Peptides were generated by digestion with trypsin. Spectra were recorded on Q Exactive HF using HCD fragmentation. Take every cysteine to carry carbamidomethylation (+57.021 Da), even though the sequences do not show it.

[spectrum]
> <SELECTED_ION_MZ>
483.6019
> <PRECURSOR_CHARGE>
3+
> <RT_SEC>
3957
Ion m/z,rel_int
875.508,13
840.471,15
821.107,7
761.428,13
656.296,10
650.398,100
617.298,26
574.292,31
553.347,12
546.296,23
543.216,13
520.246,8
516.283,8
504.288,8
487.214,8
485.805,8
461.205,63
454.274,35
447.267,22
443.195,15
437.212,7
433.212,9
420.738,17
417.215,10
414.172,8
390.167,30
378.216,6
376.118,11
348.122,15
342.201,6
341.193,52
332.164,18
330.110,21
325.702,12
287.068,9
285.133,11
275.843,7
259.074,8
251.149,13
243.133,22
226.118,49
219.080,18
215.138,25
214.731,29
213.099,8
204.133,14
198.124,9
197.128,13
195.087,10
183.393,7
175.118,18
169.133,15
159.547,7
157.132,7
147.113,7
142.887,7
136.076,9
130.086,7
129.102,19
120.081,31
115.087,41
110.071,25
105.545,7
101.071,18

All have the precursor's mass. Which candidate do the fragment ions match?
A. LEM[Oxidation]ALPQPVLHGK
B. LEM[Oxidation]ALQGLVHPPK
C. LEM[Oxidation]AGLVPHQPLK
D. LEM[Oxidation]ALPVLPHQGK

A, which is LEM[Oxidation]ALPQPVLHGK.

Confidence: near certain
Fragment ions: y1 147.113 | y2 204.133 | y3 341.193 | y4 454.274 | y5 553.347 | y6 650.398 | y6++ 325.702 | y8 875.508 | b2 243.133 | b3 390.167 | b4 461.205 | b5 574.292 | y1-H2O 129.102 | y1-NH3 130.086 | y7-NH3 761.428 | b4-H2O 443.195 | a2 215.138 | a4 433.212 | a5 546.296 | internal-PV-CO 169.133 | internal-HG 195.087 | internal-PV 197.128 | internal-PQ-CO 198.124 | internal-M[Oxidation]A 219.080 | internal-PQ 226.118 | internal-LH 251.149 | internal-EM[Oxidation]A-H2O 330.110 | internal-M[Oxidation]AL 332.164 | internal-EM[Oxidation]A 348.122 | internal-PVLH 447.267 | imm Q 101.071 | imm H 110.071